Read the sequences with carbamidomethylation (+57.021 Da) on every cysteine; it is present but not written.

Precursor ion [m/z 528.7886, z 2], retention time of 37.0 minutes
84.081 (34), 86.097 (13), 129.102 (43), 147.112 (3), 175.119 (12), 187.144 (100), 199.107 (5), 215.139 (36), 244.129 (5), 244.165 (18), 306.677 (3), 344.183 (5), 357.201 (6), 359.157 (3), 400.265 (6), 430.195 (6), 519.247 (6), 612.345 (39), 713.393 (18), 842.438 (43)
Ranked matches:
- TLETPDKPR | secure, 99%
Modifications: none | Calculated mass: 1055.5611 Da | Precursor error: +1.4 ppm | Precursor neutral mass: 1055.563 Da
Explained peaks: 84.081 is imm(K-NH3) | 86.097 is imm(L/I) | 175.119 is y(1) | 187.144 is a(2) | 199.107 is int(TP) | 215.139 is b(2) | 244.129 is int(DK) | 306.677 is y(5)^2 | 344.183 is b(3) | 357.201 is y(6)^2 | 400.265 is y(3) | 612.345 is y(5) | 713.393 is y(6) | 842.438 is y(7)

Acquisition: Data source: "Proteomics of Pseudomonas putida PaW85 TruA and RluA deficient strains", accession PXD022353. The sample material stems from Pseudomonas putida KT2440. The sample: strain: PaW85 (KT2440 isogenic); material: whole cells; genotype: rluA deletion; medium: M9 glucose + casamino acids; time: mid-log phase. Protein digestion was performed with trypsin. The mass spectrometer used for acquisition was LTQ Orbitrap XL.